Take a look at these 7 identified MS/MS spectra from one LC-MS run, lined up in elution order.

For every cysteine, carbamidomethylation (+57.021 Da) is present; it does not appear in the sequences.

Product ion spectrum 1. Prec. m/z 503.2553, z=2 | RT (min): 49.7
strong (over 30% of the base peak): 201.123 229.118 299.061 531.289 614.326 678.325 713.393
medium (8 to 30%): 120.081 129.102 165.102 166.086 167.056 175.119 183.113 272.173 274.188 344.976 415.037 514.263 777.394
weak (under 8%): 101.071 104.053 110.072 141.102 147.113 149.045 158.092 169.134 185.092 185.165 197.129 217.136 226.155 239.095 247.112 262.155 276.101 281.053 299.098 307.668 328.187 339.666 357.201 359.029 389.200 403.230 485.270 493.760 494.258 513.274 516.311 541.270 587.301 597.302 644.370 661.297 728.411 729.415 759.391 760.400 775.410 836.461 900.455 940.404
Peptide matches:
* DLVM[+15.9949]QEVR, probability 99%
Formula: C41H72N12O15S | Theoretical neutral mass: 1004.4961 Da | Intensity explained: 61% | Observed mass: 1004.496 Da | Residues whose order the peaks leave open: D1-L2
Peak labels:
101.071  imm(Q)
104.053  imm(M)
158.092  y1-NH3
175.119  y1
201.123  a2
229.118  b2
247.112  int(VM[+15.9949])
274.188  y2
276.101  int(M[+15.9949]Q)
307.668  y5-CH4SO(2+)
328.187  b3
339.666  y5(2+)
357.201  y6-CH4SO(2+)
389.200  y6(2+)
403.230  y3
513.274  y4-H2O
514.263  y4-NH3
531.289  y4
614.326  y5-CH4SO
661.297  y5-NH3
678.325  y5
713.393  y6-CH4SO
777.394  y6

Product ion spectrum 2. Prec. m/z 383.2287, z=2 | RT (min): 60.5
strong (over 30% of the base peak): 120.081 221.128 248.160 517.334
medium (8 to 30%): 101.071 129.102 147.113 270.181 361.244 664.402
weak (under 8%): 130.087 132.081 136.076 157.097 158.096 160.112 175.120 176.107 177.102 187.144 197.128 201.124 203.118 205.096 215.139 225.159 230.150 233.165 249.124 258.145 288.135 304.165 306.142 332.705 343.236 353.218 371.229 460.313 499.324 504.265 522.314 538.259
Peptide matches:
* TFGVLTK, probability 99%
Formula: C36H60N8O10 | Theoretical neutral mass: 764.4432 Da | Intensity explained: 89% | Observed mass: 764.443 Da | Residues whose order the peaks leave open: none
Peak labels:
120.081  imm(F)
129.102  y1-H2O
130.087  y1-NH3
147.113  y1
157.097  int(GV)
177.102  int(FG-CO)
187.144  int(LT-CO)
197.128  int(LT-H2O)
205.096  int(FG)
215.139  int(LT)
221.128  a2
230.150  y2-H2O
248.160  y2
249.124  b2
270.181  int(GVL)
288.135  b3-H2O
304.165  int(FGV)
306.142  b3
332.705  y6(2+)
343.236  y3-H2O
361.244  y3
371.229  int(GVLT)
460.313  y4
499.324  y5-H2O
517.334  y5
664.402  y6

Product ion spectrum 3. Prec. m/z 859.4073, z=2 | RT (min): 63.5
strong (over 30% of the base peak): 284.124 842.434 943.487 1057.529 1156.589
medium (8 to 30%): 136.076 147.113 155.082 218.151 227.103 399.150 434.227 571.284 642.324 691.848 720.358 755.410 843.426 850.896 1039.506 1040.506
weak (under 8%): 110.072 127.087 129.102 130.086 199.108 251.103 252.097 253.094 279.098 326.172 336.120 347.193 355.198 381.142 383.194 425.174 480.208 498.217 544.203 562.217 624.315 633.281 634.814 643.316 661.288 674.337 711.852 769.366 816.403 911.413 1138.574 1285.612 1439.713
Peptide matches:
* YDGPEVNTSLAHSEAK, probability 99%
Formula: C73H112N20O28 | Theoretical neutral mass: 1716.7955 Da | Intensity explained: 89% | Observed mass: 1716.800 Da | Residues whose order the peaks leave open: Y1-D2
Peak labels:
110.072  imm(H)
127.087  int(GP-CO)
129.102  y1-H2O
130.086  y1-NH3
136.076  imm(Y)
147.113  y1
155.082  int(GP)
199.108  int(PE-CO)
218.151  y2
227.103  int(PE)
251.103  a2
279.098  b2
284.124  int(GPE)
326.172  int(PEV)
336.120  b3
347.193  y3
383.194  int(GPEV)
399.150  int(DGPE)
434.227  y4
544.203  b5-H2O
562.217  b5
571.284  y5
624.315  y6-H2O
634.814  y12-NH3(2+)
642.324  y6
643.316  y12(2+)
661.288  b6
691.848  y13(2+)
711.852  y14-NH3(2+)
720.358  y14(2+)
755.410  y7
769.366  y15-NH3(2+)
842.434  y8
850.896  p-NH3(2+)
943.487  y9
1039.506  y10-H2O
1040.506  y10-NH3
1057.529  y10
1138.574  y11-H2O
1156.589  y11
1439.713  y14

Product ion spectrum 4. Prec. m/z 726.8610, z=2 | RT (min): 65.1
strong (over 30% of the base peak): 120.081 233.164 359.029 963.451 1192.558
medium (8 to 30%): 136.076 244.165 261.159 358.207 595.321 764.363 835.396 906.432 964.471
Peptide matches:
* FIGTAGAASSTMNPK, probability 99%
Formula: C62H101N17O21S | Theoretical neutral mass: 1451.7079 Da | Intensity explained: 87% | Observed mass: 1451.707 Da | Residues whose order the peaks leave open: F1-I2, G3-A5, S9-T11, P14-K15
Peak labels:
120.081  imm(F)
233.164  a2
244.165  y2
261.159  b2
358.207  y3
764.363  y7
835.396  y8
906.432  y9
963.451  y10
964.471  b11
1192.558  y13

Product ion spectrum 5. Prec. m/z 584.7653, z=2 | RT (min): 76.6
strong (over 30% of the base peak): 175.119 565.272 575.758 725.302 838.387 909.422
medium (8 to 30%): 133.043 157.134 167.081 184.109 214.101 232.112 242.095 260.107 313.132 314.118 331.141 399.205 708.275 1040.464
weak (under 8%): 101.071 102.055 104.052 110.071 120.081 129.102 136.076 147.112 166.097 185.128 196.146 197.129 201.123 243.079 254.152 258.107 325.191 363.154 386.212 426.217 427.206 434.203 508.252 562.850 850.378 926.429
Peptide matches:
* QMAICGGFER, probability 99%
Formula: C48H77N15O15S2 | Theoretical neutral mass: 1167.5165 Da | Intensity explained: 80% | Observed mass: 1167.516 Da | Residues whose order the peaks leave open: G7-E9
Peak labels:
101.071  a1
102.055  imm(E)
104.052  imm(M)
120.081  imm(F)
133.043  imm(C(cam))
157.134  int(AI-CO)
175.119  y1
185.128  int(AI)
232.112  a2
242.095  b2-H2O
243.079  b2-NH3
260.107  b2
313.132  b3-H2O
314.118  b3-NH3
331.141  b3
363.154  y6(2+)
426.217  b4-H2O
427.206  b4-NH3
434.203  y3-NH3
508.252  y4
565.272  y5
575.758  p-H2O(2+)
708.275  y6-NH3
725.302  y6
838.387  y7
909.422  y8
1040.464  y9

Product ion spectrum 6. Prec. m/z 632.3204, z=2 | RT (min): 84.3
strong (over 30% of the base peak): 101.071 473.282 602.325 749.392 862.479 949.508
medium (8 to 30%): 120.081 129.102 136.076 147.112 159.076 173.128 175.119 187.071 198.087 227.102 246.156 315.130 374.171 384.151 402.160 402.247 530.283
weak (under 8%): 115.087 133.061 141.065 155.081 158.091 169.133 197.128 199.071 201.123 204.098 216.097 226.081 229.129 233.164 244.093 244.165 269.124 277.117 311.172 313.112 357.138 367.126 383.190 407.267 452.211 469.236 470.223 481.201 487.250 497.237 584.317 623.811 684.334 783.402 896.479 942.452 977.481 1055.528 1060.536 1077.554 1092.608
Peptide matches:
* ADQSLFEAGVAR, probability 99%
Formula: C54H86N16O19 | Theoretical neutral mass: 1262.6255 Da | Intensity explained: 72% | Observed mass: 1262.626 Da | Residues whose order the peaks leave open: A1-D2, G9-V10
Peak labels:
101.071  imm(Q)
120.081  imm(F)
158.091  y1-NH3
159.076  a2
173.128  int(SL-CO)
175.119  y1
187.071  b2
198.087  int(QS-H2O)
201.123  int(SL)
216.097  int(QS)
229.129  y2-NH3
244.093  int(DQ)
246.156  y2
277.117  int(FE)
315.130  b3
384.151  b4-H2O
402.160  b4
402.247  y4
473.282  y5
497.237  b5-H2O
530.283  y10-H2O(2+)
584.317  y6-H2O
602.325  y6
623.811  p-NH3(2+)
749.392  y7
862.479  y8
949.508  y9
1060.536  y10-NH3

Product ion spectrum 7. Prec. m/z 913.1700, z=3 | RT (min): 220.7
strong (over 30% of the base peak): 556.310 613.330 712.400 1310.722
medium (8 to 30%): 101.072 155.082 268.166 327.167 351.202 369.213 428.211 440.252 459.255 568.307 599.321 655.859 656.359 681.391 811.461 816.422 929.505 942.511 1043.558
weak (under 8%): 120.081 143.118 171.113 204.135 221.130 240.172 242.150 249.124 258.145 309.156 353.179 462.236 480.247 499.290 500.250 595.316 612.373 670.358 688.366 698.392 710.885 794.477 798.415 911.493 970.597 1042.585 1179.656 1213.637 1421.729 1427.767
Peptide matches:
* FTPTQIGAIISGIQPGLTMVVGPPGTGK, probability 99%
Formula: C124H205N31O36S | Theoretical neutral mass: 2736.4884 Da | Intensity explained: 91% | Observed mass: 2736.488 Da | Residues whose order the peaks leave open: F1-T2, P3-I6, G7-A8, S11-Q14, G16-L17, P24-T26, G27-K28
Peak labels:
101.072  imm(Q)
120.081  imm(F)
143.118  int(IG-CO)
155.082  int(PG)
171.113  int(IG)
204.135  y2
221.130  a2
242.150  int(QI)
249.124  b2
258.145  int(ISG)
268.166  int(PGL)
309.156  int(GPPG)
327.167  int(PTQ)
351.202  int(VGPP)
353.179  int(PPGT)
369.213  int(PGLT)
428.211  int(TPTQ)
440.252  int(PTQI)
459.255  y5
500.250  int(PGLTM)
556.310  y6
568.307  int(PTQIGA)
595.316  y7-H2O
599.321  int(PGLTMV)
613.330  y7
655.859  y14(2+)
656.359  y14(2+) iso1
670.358  b6-H2O
688.366  b6
710.885  y15-H2O(2+)
712.400  y8
798.415  b8-H2O
811.461  y9
816.422  b8
911.493  b9-H2O
929.505  b9
942.511  y10
1042.585  b10
1043.558  y11
1213.637  y13
1310.722  y14
1421.729  y15-NH3
1427.767  b14

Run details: Digestion: trypsin. For these measurements the instrument was Q Exactive.